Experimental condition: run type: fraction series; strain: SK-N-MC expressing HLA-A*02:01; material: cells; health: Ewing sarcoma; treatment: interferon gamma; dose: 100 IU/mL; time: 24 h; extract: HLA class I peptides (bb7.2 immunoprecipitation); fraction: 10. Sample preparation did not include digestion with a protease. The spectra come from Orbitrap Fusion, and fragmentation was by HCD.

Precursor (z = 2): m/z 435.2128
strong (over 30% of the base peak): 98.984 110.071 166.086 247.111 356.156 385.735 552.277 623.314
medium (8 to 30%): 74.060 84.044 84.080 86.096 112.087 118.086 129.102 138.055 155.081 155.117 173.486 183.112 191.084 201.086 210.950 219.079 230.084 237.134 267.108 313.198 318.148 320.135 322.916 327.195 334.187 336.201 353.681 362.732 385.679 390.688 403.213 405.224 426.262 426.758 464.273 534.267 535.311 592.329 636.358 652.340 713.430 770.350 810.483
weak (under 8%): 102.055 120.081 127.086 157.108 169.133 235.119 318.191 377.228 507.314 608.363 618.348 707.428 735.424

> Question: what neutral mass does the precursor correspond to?
A neutral mass of 868.411 Da follows from (m/z − 1.00728) × 2.

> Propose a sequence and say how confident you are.
#1 VM(+15.99)APVHEA (very strong, 99%)

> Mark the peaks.
110.071 is H immonium, 623.314 is y6, 356.156 is y3, 247.111 is b2, 552.277 is y5, 403.213 is parent-CH4SO^2+, 770.350 is y7, 183.112 is b2-CH4SO, 201.086 is y2-H2O, 385.679 is y7^2+, 405.224 is internal APVH, 534.267 is y5-H2O, 318.148 is b3, 390.688 is b7^2+, 84.044 is E-H2O immonium, 334.187 is internal PVH, 353.681 is y7-CH4SO^2+, 102.055 is E immonium

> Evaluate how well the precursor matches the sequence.
Compared with the calculated m/z (435.2129), the error amounts to -0.3 ppm.

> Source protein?
THO complex subunit 2 (THOC2, Q8NI27), residues 856 to 863.

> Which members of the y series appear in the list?
y3, y5, y6 and y7.

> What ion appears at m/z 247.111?
At m/z 247.111 the ion is b2, which denotes the first 2 residues (VM), charge 1+.